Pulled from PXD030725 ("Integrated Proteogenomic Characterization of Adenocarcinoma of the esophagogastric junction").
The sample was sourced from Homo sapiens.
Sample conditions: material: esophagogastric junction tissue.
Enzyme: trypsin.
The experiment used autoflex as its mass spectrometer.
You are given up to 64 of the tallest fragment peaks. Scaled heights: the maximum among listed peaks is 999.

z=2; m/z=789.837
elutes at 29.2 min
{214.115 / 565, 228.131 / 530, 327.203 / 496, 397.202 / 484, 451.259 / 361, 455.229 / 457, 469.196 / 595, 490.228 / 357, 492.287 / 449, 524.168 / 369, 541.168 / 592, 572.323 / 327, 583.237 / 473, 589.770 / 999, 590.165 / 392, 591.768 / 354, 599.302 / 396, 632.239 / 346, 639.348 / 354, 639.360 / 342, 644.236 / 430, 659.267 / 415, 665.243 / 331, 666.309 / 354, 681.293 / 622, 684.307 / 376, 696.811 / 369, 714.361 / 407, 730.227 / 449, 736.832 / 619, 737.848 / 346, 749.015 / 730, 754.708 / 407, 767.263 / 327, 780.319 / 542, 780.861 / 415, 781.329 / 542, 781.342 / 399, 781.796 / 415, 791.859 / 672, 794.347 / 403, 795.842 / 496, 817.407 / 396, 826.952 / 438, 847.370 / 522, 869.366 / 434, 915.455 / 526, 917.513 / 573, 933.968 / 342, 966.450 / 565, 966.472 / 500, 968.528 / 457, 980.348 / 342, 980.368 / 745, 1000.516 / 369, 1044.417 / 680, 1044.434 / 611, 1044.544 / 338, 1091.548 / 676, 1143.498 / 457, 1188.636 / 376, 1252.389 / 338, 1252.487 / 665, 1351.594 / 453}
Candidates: {"INVSGQWEGEC(cam)N(deam)GK": "speculative"}
Observed mass: 1577.659 Da
Marked peaks: 228.131 -> b2 | 327.203 -> b3 | 397.202 -> b4-NH3 | 583.237 -> y10 2+ | 599.302 -> b6 | 665.243 -> y6 | 781.329 -> prec-NH3 2+ | 980.368 -> y8 | 1252.487 -> y11